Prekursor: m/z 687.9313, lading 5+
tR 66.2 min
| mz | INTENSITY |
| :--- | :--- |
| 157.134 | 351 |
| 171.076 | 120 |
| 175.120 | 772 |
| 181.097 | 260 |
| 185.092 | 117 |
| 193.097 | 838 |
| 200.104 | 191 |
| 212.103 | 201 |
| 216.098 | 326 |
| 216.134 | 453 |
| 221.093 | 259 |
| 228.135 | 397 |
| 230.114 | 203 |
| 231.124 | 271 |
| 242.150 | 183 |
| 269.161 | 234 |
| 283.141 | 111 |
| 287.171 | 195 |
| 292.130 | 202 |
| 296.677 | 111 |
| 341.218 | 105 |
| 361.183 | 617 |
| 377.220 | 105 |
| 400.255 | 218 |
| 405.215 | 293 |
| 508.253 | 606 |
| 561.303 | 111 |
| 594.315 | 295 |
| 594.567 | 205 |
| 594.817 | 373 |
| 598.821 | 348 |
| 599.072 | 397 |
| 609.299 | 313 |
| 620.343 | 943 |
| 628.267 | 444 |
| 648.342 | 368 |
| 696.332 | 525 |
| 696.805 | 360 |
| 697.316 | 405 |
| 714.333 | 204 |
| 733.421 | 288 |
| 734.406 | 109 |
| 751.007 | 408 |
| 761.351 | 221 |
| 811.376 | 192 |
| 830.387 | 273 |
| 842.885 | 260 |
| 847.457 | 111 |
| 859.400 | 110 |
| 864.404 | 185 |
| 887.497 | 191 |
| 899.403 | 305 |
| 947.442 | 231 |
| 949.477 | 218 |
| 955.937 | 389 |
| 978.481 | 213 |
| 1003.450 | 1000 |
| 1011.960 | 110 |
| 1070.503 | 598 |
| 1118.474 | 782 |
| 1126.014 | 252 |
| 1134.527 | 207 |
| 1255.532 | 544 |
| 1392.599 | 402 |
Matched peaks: 1003.450 -> y9+ | 620.343 -> b6+ | 193.097 -> internal GY-CO | 1118.474 -> y10+ | 175.120 -> y1+ | 361.183 -> y3+ | 508.253 -> y4+ | 1070.503 -> y18++ | 1255.532 -> y11+ | 696.332 -> y6+ | 216.134 -> b2+ | 628.267 -> y11++ | 1392.599 -> y12+ | 228.135 -> internal LN | 955.937 -> y16++ | 696.805 -> y12++ | 216.098 -> internal NT | 609.299 -> y5+ | 899.403 -> y15++ | 405.215 -> internal AIGY | 733.421 -> b7+ | 181.097 -> y3++ | 221.093 -> internal GY | 1126.014 -> y19-NH3++ | 269.161 -> b3-H2O+ | 947.442 -> y16-NH3++ | 949.477 -> b17-H2O++ | 400.255 -> b4+ | 1134.527 -> y19++ | 230.114 -> internal QT | 292.130 -> internal YQ | 212.103 -> internal QT-H2O | 287.171 -> b3+ | 242.150 -> internal QL | 847.457 -> b8+ | 859.400 -> y7+
Shortlist:
#1 SKAIGYLNTGYQTQLNYKHHDGSYSTFGER [0.99]
Modifications: none
Theoretical neutral mass: 3434.6280 Da
Precursor error: -2.3 ppm
Cleavages seen: 20 of 29
From protein: Alpha-2-macroglobulin (A2M, F6RI47)
Protein positions: 1005-1034
Species: Equus caballus
Measured neutral mass: 3434.620 Da
Order not shown by the fragments: S1-K2, G5-Y6, T9-Y11, T13-Q14, N16-K18, G22-S23, G28-E29

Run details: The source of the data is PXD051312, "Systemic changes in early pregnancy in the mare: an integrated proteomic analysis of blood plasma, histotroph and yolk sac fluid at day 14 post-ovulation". Species of origin: Equus caballus. For digestion, trypsin was used. Peptides were fragmented with HCD.